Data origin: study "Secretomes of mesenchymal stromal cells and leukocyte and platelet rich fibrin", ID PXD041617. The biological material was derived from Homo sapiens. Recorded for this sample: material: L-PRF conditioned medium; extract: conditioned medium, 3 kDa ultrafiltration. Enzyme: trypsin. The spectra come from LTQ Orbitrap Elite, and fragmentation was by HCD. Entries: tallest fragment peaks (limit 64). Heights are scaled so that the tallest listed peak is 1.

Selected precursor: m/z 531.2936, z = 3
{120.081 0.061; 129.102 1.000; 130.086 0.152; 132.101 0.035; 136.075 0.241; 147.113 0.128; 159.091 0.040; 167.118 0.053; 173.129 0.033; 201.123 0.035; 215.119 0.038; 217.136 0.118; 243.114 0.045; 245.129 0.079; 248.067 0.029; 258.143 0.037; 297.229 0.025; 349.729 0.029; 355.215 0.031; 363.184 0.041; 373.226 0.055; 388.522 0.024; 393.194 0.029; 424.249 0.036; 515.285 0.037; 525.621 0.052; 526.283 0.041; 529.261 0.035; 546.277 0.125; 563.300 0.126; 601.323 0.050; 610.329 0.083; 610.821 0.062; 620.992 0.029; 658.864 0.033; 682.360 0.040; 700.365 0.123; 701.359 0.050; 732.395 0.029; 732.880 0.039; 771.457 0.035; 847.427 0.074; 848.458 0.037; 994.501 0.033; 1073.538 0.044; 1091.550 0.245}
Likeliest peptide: KMIKPFFHSLSEK
Posterior probability: 99%
Formula: C75H118N18O18S
Precursor mass error: -0.2 ppm
Share of listed intensity explained: 73%
Bonds covered: 10 of 12
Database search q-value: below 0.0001
Protein: Thioredoxin (TXN, P10599)
Protein's organism: Homo sapiens
Observed mass: 1590.859 Da
Cleavage: one end was not made by the enzyme
Order taken from the database: M2-I3, S9-L10
Assignments: 129.102: y1-H2O | 1091.550: y9 | 130.086: y1-NH3 | 147.113: y1 | 563.300: y5 | 546.277: y9²⁺ | 700.365: y6 | 610.329: y10²⁺ | 245.129: internal-PF | 847.427: y7 | 120.081: imm F | 373.226: b3 | 525.621: precursor-NH3³⁺ | 601.323: y10-H2O²⁺ | 243.114: b2-NH3 | 1073.538: y9-H2O | 363.184: y3 | 682.360: y6-H2O | 515.285: b8²⁺ | 258.143: y2-H2O | 201.123: internal-SL | 173.129: internal-SL-CO | 994.501: y8 | 658.864: b11²⁺ | 355.215: b3-H2O | 732.395: y12²⁺